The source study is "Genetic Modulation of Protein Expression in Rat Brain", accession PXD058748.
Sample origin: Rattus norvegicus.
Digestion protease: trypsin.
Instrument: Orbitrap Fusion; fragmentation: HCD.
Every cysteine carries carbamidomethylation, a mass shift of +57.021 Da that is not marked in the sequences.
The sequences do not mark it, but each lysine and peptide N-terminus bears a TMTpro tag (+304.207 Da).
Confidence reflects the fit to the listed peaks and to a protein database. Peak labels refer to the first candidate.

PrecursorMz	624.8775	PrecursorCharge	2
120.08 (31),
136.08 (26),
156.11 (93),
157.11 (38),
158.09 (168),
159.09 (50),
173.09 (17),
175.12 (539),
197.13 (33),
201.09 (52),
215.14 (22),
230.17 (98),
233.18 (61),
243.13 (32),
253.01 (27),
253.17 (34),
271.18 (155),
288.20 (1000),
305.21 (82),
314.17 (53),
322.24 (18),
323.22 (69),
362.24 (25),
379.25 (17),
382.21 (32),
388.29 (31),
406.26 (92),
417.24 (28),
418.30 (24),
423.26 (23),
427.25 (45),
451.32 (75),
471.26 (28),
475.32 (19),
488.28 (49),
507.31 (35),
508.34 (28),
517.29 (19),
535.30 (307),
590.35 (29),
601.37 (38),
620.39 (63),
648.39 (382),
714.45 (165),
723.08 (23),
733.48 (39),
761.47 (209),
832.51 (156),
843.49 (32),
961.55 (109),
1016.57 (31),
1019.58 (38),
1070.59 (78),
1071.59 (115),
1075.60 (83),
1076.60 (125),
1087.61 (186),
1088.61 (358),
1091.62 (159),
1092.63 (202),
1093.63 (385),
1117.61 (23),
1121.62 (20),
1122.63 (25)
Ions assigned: 175.12 -> y1, 288.20 -> y2, 417.24 -> y3, 488.28 -> y4, 601.37 -> y5, 714.45 -> y6, 843.49 -> y7, 406.26 -> b1, 535.30 -> b2, 648.39 -> b3, 761.47 -> b4, 832.51 -> b5, 961.55 -> b6, 157.11 -> y1-H2O, 158.09 -> y1-NH3, 271.18 -> y2-NH3, 471.26 -> y4-NH3, 517.29 -> b2-H2O, 507.31 -> a2, 620.39 -> a3, 733.48 -> a4, 173.09 -> internal AE-CO, 201.09 -> internal AE, 215.14 -> internal EI-CO, 243.13 -> internal EI, 314.17 -> internal IAE, 427.25 -> internal EIIA, 305.21 -> intact tag
Assignment: TEIIAELR
Conf.: high, 99%
Calculated monoisotopic mass: 1247.7410 Da; Precursor error: -0.4 ppm; Matched intensity: 59%; Protein match: Methyltransferase-like protein 5 (Mettl5, A0ABK0M4S3); Organism: Rattus norvegicus; Order not fixed by the main ion series: none